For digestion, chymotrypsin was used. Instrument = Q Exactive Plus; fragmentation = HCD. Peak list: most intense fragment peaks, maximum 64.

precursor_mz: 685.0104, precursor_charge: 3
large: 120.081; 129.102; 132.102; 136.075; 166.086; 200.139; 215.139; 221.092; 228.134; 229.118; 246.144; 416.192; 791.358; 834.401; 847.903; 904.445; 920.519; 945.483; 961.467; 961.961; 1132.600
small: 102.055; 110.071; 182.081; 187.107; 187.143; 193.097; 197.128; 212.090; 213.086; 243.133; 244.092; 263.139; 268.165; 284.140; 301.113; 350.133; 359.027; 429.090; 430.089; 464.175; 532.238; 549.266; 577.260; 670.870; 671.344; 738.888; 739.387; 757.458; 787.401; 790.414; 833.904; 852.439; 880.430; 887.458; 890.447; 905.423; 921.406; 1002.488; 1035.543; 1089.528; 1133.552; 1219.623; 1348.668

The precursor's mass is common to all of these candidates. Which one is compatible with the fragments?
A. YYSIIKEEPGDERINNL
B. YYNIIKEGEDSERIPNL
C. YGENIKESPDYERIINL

Final answer: C, YGENIKESPDYERIINL. Ion types: b and y; matched: 5 for A, 5 for B and 19 for C.

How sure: firm
Ion assignments: 102.055 -> imm(E), 132.102 -> y1+, 136.075 -> imm(Y), 193.097 -> a2+, 213.086 -> internal-PD, 221.092 -> b2+, 228.134 -> y2-H2O+, 229.118 -> y2-NH3+, 244.092 -> internal-EN, 246.144 -> y2+, 301.113 -> internal-GEN, 350.133 -> b3+, 464.175 -> b4+, 549.266 -> a5+, 577.260 -> b5+, 738.888 -> y12++, 739.387 -> y12++ isotope, 757.458 -> y6+, 791.358 -> b13++, 834.401 -> b7+, 847.903 -> b14++, 904.445 -> b15++, 920.519 -> y7+, 945.483 -> y16++, 961.467 -> b16++, 1035.543 -> y8+, 1132.600 -> y9+, 1219.623 -> y10+, 1348.668 -> y11+